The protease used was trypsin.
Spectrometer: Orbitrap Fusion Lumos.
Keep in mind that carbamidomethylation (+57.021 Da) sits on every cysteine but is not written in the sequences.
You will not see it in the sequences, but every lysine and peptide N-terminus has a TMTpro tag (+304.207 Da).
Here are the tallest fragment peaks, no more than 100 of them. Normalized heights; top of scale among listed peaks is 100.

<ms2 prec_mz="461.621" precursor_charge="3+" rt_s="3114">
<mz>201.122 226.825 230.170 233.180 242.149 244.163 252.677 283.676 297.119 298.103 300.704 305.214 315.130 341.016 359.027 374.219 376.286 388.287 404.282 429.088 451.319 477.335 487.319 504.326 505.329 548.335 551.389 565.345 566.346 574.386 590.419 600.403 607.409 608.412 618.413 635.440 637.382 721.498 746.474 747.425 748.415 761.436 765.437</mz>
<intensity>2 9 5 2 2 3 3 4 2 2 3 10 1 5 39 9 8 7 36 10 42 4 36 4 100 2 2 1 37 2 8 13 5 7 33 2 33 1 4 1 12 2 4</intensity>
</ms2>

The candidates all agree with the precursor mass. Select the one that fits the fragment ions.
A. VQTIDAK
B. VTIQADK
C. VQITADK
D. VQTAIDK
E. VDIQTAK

Select B (VTIQADK). b and y ions that find a matching peak: 4 for A, 9 for B, 6 for C, 4 for D and 2 for E.

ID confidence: 0.99
Marked peaks: 451.319 (y1); 566.346 (y2); 283.676 (y2++); 637.382 (y3); 765.437 (y4); 404.282 (b1); 505.329 (b2); 618.413 (b3); 746.474 (b4); 548.335 (y2-H2O); 747.425 (y4-H2O); 748.415 (y4-NH3); 374.219 (y4-H2O++); 487.319 (b2-H2O); 600.403 (b3-H2O); 376.286 (a1); 477.335 (a2); 590.419 (a3); 242.149 (internal-IQ); 315.130 (internal-QAD); 305.214 (cleaved tag)